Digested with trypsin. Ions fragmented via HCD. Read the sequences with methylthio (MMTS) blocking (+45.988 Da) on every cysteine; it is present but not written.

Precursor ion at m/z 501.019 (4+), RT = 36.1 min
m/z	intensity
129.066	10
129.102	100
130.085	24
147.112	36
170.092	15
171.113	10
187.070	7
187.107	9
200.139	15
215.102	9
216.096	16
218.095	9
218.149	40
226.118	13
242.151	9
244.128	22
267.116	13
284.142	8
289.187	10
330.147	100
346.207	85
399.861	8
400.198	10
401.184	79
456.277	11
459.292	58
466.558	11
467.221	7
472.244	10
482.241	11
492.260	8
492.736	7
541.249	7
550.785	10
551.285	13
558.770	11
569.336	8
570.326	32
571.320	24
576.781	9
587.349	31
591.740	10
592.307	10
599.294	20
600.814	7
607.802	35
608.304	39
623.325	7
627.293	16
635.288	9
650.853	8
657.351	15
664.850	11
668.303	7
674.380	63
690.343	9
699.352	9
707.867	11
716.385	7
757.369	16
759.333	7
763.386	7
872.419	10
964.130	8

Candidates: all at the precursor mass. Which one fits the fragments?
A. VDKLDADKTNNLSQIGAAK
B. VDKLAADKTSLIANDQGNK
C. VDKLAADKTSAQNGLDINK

(A)

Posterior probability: 99%
Peak assignments:
m/z 147.112: y1
m/z 218.149: y2
m/z 289.187: y3
m/z 346.207: y4
m/z 459.292: y5
m/z 587.349: y6
m/z 674.380: y7
m/z 215.102: b2
m/z 456.277: b4
m/z 757.369: b7
m/z 550.785: b10^2+
m/z 607.802: b11^2+
m/z 707.867: b13^2+
m/z 472.244: b13^3+
m/z 129.102: y1-H2O
m/z 130.085: y1-NH3
m/z 200.139: y2-H2O
m/z 570.326: y6-NH3
m/z 657.351: y7-NH3
m/z 599.294: b11-NH3^2+
m/z 699.352: b13-NH3^2+
m/z 763.386: b14-NH3^2+
m/z 187.107: a2
m/z 129.066: int GA
m/z 171.113: int IG
m/z 187.070: int DA
m/z 216.096: int TN
m/z 242.151: int QI
m/z 244.128: int DK
m/z 551.285: b10^2+ 13C
m/z 608.304: b11^2+ 13C